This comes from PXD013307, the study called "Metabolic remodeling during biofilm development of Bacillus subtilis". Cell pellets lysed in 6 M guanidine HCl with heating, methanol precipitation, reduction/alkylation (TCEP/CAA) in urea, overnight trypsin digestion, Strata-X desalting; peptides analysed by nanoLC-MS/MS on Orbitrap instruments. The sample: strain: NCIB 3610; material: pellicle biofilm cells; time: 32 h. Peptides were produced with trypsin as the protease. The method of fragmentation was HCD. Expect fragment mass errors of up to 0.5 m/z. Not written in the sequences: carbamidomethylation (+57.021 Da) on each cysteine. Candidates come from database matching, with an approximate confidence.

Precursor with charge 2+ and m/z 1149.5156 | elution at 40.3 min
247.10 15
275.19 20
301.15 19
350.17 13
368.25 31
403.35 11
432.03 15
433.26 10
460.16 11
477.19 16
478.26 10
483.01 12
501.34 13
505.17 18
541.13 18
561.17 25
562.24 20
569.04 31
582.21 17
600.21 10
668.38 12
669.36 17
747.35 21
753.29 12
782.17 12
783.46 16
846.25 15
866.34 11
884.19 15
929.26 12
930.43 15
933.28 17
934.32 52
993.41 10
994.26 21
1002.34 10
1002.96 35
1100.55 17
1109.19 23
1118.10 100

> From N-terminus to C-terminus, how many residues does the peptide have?
A total of 19 residues.

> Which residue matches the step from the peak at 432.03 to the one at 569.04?
That is a gap of 137.01, so it matches histidine (H) (residue mass 137.06).

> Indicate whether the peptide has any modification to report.
Yes, as follows: oxidation on M2.

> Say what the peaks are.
{"460.16": "y4", "561.17": "y5 +T", "747.35": "y7 +GE", "933.28": "y9 +SV", "934.32": "y16^2+", "1002.34": "y17^2+ +H", "432.03": "b3 +FM[Oxidation]H", "569.04": "b4 +H", "541.13": "a4", "846.25": "b6 or y8", "993.41": "b7 or y17-H2O^2+"}

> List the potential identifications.
FM[Oxidation]HHYNFPQFSVGETGPMR
ID confidence: near certain
Runners-up: nothing close

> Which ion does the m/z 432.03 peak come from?
At m/z 432.03 the ion is b3, which denotes the first 3 residues (FMH), charge 1+.

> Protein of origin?
Polyribonucleotide nucleotidyltransferase (pnp, P50849), residues 377 to 395.